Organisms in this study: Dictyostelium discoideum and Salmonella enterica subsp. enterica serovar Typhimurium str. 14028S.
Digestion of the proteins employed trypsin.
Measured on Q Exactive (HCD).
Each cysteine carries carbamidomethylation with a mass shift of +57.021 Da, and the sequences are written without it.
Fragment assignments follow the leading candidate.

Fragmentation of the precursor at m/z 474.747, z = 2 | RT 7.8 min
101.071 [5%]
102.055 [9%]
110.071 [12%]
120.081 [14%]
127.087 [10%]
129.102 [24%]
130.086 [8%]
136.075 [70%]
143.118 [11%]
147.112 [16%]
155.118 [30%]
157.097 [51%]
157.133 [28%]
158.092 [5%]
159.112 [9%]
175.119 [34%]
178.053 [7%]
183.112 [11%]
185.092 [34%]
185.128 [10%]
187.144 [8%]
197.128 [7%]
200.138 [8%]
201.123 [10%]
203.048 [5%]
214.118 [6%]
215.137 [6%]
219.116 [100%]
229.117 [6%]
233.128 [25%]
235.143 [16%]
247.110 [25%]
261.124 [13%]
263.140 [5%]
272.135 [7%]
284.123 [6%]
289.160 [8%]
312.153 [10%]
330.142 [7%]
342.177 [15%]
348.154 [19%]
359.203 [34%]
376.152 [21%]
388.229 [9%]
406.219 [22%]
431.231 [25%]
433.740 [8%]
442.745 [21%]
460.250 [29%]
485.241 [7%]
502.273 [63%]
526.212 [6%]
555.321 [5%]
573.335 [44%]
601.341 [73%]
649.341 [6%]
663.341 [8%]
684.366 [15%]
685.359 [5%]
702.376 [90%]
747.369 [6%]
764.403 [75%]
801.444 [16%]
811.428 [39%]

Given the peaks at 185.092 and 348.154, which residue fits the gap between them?
The interval measures 163.062 and matches tyrosine (Y), residue mass 163.063.

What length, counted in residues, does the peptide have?
8 residues in total.

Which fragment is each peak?
175.119: y1
289.160: y2
388.229: y3
502.273: y4
601.341: y5
764.403: y6
431.231: y7++
185.092: b2
348.154: b3
158.092: y1-NH3
272.135: y2-NH3
485.241: y4-NH3
330.142: b3-H2O
157.097: a2
136.075: immonium Y

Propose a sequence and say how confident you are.
SPYVNVNR (very high, 99%)

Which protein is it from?
Glutathione S-transferase domain-containing protein (efa1G, B0G141, Dictyostelium discoideum), residues 179 to 186.

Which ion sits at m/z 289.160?
The peak at m/z 289.160 is the ion y2, which here means the last 2 residues (NR), charge 1+.

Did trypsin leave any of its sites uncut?
The peptide contains none.

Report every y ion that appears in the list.
y1, y2, y3, y4, y5, y6 and y7.